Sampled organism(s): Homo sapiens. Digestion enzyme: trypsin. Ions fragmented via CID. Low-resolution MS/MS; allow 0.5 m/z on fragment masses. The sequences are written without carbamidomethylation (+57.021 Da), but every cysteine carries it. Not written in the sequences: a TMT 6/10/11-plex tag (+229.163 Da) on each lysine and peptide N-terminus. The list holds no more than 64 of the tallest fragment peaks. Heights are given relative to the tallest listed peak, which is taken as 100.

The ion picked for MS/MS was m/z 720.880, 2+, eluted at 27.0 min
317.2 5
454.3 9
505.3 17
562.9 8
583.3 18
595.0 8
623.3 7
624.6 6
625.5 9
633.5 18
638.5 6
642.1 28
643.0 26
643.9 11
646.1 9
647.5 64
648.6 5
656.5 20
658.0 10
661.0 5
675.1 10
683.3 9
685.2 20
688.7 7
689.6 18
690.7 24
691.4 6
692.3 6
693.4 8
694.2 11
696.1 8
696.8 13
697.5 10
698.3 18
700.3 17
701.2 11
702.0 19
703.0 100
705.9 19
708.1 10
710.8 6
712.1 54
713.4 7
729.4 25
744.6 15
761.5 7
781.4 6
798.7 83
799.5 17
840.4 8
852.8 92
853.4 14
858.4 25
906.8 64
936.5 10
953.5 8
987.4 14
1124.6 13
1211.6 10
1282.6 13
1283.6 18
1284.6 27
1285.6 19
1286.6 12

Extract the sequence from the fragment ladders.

The neutral mass of the precursor (m/z 720.880, 2+) is 1439.745 Da.

y series, C-terminal residue first, counted from water plus a proton (19.018):
y2 505.3: +486.3 = a gap, perhaps E + K(+229.16)
y3 642.1: +136.8 = H
y4 729.4: +87.3 = S
y5 858.4: +129.0 = E
y6 987.4: +129.0 = E
y7 1124.6: +137.2 = H
What is left from the last y ion to MH+: 316.2 = S with the terminal +229.16

We read the b series from the N-terminus, starting from a proton (1.007):
b1 317.2: +316.2 = S with the terminal +229.16
b2 454.3: +137.1 = H
b3 583.3: +129.0 = E
b5 799.5: +216.2 = a gap, perhaps D + T, or E + S
b6 936.5: +137.0 = H
Delta (MH+ - H2O - last b): 486.2 = a gap, perhaps E + K(+229.16)

These singly charged ions give only part of the sequence: SHEESH<gap 486.3>.

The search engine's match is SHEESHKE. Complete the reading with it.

The gap of 486.3 is K(tmt)E, calculated 486.300.
Whole peptide: calculated 1439.741 Da, measured 1439.745.

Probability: 99%
Labelled peaks:
| m/z | ion |
|---|---|
| 505.3 | y2 |
| 642.1 | y3 |
| 729.4 | y4 |
| 858.4 | y5 |
| 987.4 | y6 |
| 1124.6 | y7 |
| 562.9 | y7++ |
| 317.2 | b1 |
| 454.3 | b2 |
| 583.3 | b3 |
| 799.5 | b5 |
| 936.5 | b6 |
| 647.5 | b7++ |
| 840.4 | y5-H2O |
| 694.2 | b4-H2O |
| 781.4 | b5-H2O |
| 712.1 | parent-H2O++ |